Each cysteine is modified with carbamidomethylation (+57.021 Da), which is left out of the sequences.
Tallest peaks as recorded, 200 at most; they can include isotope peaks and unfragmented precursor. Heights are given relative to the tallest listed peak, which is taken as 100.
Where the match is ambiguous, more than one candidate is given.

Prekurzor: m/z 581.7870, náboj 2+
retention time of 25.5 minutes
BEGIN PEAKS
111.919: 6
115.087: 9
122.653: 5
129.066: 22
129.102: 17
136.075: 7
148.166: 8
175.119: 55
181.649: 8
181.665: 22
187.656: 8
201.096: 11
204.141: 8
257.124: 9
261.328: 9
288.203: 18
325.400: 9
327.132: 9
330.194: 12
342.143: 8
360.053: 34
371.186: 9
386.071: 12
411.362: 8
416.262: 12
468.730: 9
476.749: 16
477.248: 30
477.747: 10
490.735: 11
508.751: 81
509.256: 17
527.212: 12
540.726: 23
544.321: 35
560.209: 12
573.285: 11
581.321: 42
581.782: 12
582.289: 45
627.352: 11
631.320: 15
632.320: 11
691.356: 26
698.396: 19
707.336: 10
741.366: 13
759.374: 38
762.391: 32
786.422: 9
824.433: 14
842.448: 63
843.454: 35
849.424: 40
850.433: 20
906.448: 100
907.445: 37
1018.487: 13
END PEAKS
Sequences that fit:
1. GAQGSAM(+15.99)QQLR - confident, 99%
Modifications: oxidation on M7; Elemental formula: C45H79N17O17S; Mass error: +2.9 ppm; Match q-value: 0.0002; Stretches of unproven order: G1-A2
Annotation: y1 (175.119), y2 (288.203), y3 (416.262), y4 (544.321), y5 (691.356), y6 (762.391), y7 (849.424), y8 (906.448), b2 (129.066), b3 (257.124), y6-CH4SO (698.396), y8-CH4SO (842.448), y9-H2O++ (508.751), parent++ (581.782), y9-H2O++ isotope (509.256), y8-CH4SO isotope (843.454), y7 isotope (850.433), y8 isotope (907.445)

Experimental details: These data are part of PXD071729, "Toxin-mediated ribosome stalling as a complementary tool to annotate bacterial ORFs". Sample species: Mycobacterium tuberculosis H37Rv. The proteins underwent trypsin digestion. The data come from Orbitrap Eclipse.